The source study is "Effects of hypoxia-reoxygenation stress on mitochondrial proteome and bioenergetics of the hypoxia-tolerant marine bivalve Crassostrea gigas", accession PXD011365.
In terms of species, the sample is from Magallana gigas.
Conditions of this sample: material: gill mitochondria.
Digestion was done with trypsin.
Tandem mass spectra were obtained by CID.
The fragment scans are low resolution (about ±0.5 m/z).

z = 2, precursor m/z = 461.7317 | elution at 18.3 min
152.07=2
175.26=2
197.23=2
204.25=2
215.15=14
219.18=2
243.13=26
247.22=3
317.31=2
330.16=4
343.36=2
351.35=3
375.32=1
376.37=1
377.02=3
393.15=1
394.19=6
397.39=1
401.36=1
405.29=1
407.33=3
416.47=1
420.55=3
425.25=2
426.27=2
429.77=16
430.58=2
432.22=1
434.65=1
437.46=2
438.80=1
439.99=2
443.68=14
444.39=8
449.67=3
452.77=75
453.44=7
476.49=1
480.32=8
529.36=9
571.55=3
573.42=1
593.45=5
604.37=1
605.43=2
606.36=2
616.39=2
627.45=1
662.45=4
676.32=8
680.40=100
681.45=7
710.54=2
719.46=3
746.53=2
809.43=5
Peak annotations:
a2 215.15
b2 243.13
b3 330.16
y3 351.35
b4-H2O 425.25
precursor-H2O++ 452.77
y4 480.32
y5 593.45
y6-H2O 662.45
y6 680.40
y6 iso1 681.45
b6 719.46
y7 809.43
Top hit: LESLEM(+15.99)GK
Conf.: very strong
Chemical formula: C38H67N9O15S
Calculated mass: 921.4477 Da
Mass error: +1.2 ppm
Share of listed intensity explained: 66%
Bond coverage: 6 of 7
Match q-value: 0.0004
Precursor neutral mass: 921.449 Da
Residues whose order the peaks leave open: G7-K8